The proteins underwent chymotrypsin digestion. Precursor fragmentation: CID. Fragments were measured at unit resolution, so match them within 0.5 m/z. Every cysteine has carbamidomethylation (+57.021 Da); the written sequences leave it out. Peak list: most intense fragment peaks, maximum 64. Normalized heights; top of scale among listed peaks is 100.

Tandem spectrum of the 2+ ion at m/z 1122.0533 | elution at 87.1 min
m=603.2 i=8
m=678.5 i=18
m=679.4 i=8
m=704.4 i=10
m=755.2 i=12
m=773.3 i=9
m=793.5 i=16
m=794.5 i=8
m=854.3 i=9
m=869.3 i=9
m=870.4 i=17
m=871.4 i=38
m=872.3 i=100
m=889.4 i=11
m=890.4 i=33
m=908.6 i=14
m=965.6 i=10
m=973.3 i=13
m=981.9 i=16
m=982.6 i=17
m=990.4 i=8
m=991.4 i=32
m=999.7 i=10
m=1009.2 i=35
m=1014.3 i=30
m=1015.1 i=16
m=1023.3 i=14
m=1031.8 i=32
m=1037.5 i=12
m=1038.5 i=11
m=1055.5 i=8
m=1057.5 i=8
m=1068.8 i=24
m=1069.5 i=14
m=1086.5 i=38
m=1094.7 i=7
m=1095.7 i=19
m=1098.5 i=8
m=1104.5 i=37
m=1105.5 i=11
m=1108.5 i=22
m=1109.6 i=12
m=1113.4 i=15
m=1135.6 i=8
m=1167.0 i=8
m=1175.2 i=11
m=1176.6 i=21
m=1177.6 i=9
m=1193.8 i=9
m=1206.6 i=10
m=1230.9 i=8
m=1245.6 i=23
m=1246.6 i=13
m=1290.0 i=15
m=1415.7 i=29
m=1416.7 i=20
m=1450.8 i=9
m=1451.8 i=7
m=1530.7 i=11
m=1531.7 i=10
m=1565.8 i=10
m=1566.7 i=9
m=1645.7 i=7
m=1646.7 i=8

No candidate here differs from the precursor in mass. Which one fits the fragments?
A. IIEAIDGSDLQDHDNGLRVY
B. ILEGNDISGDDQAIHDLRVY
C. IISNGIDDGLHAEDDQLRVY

C

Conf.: very high, 99%
Annotated peaks: 678.5 y5 | 793.5 y6 | 1037.5 y8 | 1108.5 y9 | 1245.6 y10 | 1415.7 y12 | 1530.7 y13 | 1645.7 y14 | 965.6 y17++ | 1009.2 y18++ | 1135.6 b11 | 1206.6 b12 | 1450.8 b14 | 1565.8 b15 | 1031.8 b19++ | 908.6 y7 or y16++ | 679.4 y5 isotope | 794.5 y6 isotope | 1109.6 y9 isotope | 1246.6 y10 isotope | 1416.7 y12 isotope | 1451.8 b14 isotope | 1531.7 y13 isotope | 1566.7 b15 isotope | 1646.7 y14 isotope